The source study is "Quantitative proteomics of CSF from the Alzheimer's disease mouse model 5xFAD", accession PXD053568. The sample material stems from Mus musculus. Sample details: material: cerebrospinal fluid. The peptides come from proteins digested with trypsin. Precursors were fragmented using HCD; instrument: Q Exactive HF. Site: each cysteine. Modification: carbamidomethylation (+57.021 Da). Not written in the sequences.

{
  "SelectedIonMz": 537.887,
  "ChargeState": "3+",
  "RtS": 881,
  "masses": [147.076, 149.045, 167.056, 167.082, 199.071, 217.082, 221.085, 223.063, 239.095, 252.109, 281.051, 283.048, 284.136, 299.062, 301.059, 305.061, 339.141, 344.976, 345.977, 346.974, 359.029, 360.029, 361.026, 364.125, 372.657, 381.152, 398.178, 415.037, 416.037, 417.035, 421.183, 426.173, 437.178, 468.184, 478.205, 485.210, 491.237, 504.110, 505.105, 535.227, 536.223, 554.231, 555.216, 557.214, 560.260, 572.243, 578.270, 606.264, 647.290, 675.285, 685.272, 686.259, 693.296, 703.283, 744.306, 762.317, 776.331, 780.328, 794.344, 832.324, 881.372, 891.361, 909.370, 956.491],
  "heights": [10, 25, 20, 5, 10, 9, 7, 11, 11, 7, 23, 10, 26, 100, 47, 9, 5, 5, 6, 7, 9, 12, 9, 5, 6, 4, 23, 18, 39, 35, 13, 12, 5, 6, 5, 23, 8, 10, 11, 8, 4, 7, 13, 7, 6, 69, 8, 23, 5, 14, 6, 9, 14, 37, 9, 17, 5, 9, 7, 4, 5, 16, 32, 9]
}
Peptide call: DPAHGGASSEMSSNHQ - near certain
PTMs: none
Formula: C62H94N22O27S
Monoisotopic mass: 1610.6379 Da
Share of listed intensity explained: 48%
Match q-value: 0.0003
From protein: Insulin-like growth factor 2 (Igf2, P09535)
Residues: 165-180
Precursor neutral mass: 1610.639 Da
Order taken from the database: D1-H4
Marked peaks: 572.24 y5; 703.28 y6; 909.37 b10; 284.14 y2; 398.18 y3; 485.21 y4; 606.26 b7; 762.32 b9-18; 891.36 b10-18; 675.29 b8-18; 693.30 b8; 555.22 y5-17; 421.18 b4; 426.17 int SSNH; 147.08 y1; 199.07 int SE-18; 217.08 int SE; 780.33 b9; 686.26 y6-17; 578.27 a7; 491.24 int PAHGGA; 535.23 b6; 554.23 y5-18; 252.11 int NH; 685.27 y6-18; 468.18 y4-17; 881.37 a10; 339.14 int SNH; 478.21 b5; 381.15 y3-17; 832.32 y7